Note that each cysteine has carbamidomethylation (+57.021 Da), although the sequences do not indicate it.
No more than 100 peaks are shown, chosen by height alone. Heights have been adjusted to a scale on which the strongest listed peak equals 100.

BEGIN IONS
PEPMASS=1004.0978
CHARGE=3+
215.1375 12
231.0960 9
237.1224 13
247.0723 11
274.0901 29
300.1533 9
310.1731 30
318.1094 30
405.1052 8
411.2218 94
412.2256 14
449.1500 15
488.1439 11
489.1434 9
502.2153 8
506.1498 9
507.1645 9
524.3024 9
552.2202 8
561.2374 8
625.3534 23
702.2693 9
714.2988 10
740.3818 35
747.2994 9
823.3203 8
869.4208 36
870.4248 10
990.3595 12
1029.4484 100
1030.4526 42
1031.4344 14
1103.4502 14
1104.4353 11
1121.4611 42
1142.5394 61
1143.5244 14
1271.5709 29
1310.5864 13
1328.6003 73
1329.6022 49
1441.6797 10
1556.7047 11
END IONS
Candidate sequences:
#1 TEDGVNMCTLMAMDLGELCEDTITYK (weak, 50%)
#2 TEDGVNMCTLMAMDLGELCEDTLTYK (weak, 50%)
The sequence fits with Ile and with Leu.
Explained peaks (top candidate):
| m/z | ion |
|---|---|
| 1029.45 | y8 |
| 411.22 | y3 |
| 1328.60 | y11 |
| 1142.54 | y9 |
| 1329.60 | y11 13C |
| 1030.45 | y8 13C |
| 1121.46 | b10 |
| 869.42 | y7 |
| 740.38 | y6 |
| 310.17 | y2 |
| 318.11 | int(AMD) |
| 1271.57 | y10 |
| 625.35 | y5 |
| 449.15 | int(MAMD) |
| 412.23 | y3 13C |
| 1103.45 | b10-18 |
| 1310.59 | y11-18 |
| 215.14 | int(TL) |
| 990.36 | b9-18 |
| 247.07 | int(MD) |
| 1556.70 | y13 |
| 1104.44 | b10-17 |
| 1441.68 | y12 |
| 870.42 | y7 13C |
| 300.15 | int(LGE) |
| 747.30 | b7 |
| 507.16 | int(NMCT) |
| 231.10 | b2 |
| 524.30 | y4 |
| 506.15 | int(CEDT) |
| 405.11 | int(CED) |
| 502.22 | b5 |

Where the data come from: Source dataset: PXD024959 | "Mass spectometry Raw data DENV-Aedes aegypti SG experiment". Species listed for the study: Aedes aegypti and Dengue virus. The study looks for Aedes aegypti salivary gland proteins that bind dengue virus particles. Sucrose-purified DENV2 virions were incubated with or without salivary gland extract, re-purified on a sucrose gradient and analysed by LC-MS/MS in three biological replicates. Candidate binders were then tested by RNAi in cells and mosquitoes. Proteins were subjected to digestion with trypsin.